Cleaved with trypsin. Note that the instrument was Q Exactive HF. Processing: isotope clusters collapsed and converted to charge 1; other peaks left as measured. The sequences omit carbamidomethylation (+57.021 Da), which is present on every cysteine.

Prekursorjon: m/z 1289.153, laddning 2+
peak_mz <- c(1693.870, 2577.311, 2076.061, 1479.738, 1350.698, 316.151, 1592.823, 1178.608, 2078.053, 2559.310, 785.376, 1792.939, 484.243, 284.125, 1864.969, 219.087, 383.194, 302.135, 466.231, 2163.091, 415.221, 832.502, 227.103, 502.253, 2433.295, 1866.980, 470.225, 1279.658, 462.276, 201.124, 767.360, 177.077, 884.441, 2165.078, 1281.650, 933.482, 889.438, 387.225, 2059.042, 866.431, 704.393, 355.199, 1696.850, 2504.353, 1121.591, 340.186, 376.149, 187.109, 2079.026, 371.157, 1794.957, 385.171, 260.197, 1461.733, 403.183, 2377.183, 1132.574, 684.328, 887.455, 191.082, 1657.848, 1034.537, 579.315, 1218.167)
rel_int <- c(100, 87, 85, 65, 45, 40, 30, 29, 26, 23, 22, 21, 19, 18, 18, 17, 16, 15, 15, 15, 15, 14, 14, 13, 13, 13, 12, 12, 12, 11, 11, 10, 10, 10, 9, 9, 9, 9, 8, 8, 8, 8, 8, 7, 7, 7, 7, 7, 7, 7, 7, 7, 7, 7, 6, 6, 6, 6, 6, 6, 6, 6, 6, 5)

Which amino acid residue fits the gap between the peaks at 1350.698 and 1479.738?
A gap of 129.040 fits glutamate (E), residue mass 129.043.

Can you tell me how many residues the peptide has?
The peptide has 25 residues.

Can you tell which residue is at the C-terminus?
Lysine, written K.

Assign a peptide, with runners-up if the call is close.
TVDVSPDAVTIEATGSSDKLEAMLK, probability 0.99

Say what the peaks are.
  1693.870 y16
  2577.311 prec
  2076.061 y20
  1479.738 y14
  1350.698 y13
  316.151 b3
  1592.823 y15
  1178.608 y11
  785.376 b8
  1792.939 y17
  484.243 b5-H2O
  284.125 int. PDA
  383.194 int. PDAV
  302.135 int. DVS
  2163.091 y21
  415.221 b4
  832.502 y7
  502.253 b5
  1279.658 y12
  462.276 y4
  201.124 b2
  767.360 b8-H2O
  884.441 b9
  387.225 a4
  2059.042 y20-NH3
  866.431 b9-H2O
  1121.591 y10
  187.109 int. VS
  371.157 int. SPDA
  260.197 y2
  1461.733 y14-H2O
  2377.183 y23

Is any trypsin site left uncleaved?
1 found, after K19.

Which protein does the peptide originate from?
Acetolactate synthase small subunit (ilvH, A0ABY3YXL2), residues 113 to 137.